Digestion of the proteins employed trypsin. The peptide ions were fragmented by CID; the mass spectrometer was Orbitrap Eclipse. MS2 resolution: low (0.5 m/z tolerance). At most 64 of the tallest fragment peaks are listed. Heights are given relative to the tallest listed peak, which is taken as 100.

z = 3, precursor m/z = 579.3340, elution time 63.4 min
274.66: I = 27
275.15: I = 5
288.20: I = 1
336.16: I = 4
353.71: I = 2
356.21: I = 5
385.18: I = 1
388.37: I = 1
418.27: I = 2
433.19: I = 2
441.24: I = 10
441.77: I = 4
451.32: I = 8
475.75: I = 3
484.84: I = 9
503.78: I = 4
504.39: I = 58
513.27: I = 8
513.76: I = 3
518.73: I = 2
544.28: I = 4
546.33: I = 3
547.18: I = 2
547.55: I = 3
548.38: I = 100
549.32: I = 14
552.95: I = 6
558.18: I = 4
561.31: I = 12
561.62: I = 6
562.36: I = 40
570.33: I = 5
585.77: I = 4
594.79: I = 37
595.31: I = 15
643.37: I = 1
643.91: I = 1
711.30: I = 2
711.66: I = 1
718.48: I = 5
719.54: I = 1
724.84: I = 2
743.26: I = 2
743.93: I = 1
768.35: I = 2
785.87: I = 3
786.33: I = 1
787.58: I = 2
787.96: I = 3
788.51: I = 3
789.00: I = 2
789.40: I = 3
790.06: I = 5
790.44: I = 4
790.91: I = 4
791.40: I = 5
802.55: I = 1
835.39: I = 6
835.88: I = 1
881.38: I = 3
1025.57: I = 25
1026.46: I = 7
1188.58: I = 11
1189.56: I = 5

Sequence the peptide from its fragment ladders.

For the precursor at m/z 579.3340 in charge state 3+, the neutral mass is 1734.980 Da.

y series, C-terminal residue first, counted from water plus a proton (19.018):
y1 451.32: +432.30 = K(+304.21)
y2 548.38: +97.06 = P
y4 768.35: +219.97 = a gap that could be G + Y
From the last y ion to the intact peptide (MH+): 967.64 = residues not identified by this step

With a proton (1.007) as the starting point, the b ladder from the N-terminus reads:
b1 418.27: +417.26 = L/I with the terminal +304.21
b? 718.48: +300.21 = a gap that could be H + Y, or N + W
b? 881.38: +162.90 = Y
b? 1025.57: +144.19 = a gap that could be G + S
b? 1188.58: +163.01 = Y
The gap from the last b ion to the whole peptide (MH+, less water) is 529.40, which corresponds to a gap that could be K(+304.21) + P

Across the two ladders, b 881.38 to the complement of y 768.35: 87.26 = S
Across the two ladders, b 1025.57 to the complement of y 768.35: 56.93 = G

That gives [+304.2071]-L[300.21 Da]YSGYPK[+304.2071]; these steps do not settle the rest. Any L could be I.

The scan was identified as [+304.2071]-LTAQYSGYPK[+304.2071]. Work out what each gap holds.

- TAQ: calculated 300.143, observed 300.21
The peptide's calculated mass is 1734.980 Da.

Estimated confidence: confident
Fragment assignments: 274.66 = y2(2+) | 356.21 = y3(2+) | 418.27 = b1 | 441.24 = b5(2+) | 451.32 = y1 | 475.75 = b6-18(2+) | 484.84 = b6(2+) | 504.39 = b7-18(2+) | 513.27 = b7(2+) | 548.38 = y2 | 549.32 = y2 iso1 | 562.36 = a3 | 585.77 = b8-18(2+) | 594.79 = b8(2+) | 718.48 = b4 | 719.54 = b4 iso1 | 768.35 = y4 | 881.38 = b5 | 1025.57 = b7 | 1026.46 = b7 iso1 | 1188.58 = b8 | 1189.56 = b8 iso1